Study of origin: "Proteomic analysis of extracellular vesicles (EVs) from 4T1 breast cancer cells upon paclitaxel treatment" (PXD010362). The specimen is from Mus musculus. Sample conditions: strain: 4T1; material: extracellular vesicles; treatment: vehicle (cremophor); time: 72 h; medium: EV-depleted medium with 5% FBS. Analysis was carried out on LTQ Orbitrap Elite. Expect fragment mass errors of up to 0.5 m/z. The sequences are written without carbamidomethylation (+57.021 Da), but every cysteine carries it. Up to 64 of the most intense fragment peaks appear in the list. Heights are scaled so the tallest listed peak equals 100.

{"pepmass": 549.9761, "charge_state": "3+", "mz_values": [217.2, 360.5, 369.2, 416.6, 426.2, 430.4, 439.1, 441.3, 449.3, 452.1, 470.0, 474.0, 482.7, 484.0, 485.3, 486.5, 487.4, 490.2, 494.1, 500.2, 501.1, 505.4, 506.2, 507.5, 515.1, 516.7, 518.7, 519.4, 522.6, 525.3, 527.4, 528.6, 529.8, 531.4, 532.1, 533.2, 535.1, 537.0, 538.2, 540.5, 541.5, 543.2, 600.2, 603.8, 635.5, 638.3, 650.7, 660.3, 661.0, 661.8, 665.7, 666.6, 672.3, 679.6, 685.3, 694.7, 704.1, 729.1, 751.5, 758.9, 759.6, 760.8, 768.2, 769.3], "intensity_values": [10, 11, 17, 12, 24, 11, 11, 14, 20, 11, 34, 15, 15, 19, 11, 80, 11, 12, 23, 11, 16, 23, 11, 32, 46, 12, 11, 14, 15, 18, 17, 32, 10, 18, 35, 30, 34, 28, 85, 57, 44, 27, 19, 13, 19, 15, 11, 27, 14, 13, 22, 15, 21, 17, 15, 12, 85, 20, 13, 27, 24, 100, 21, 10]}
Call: none found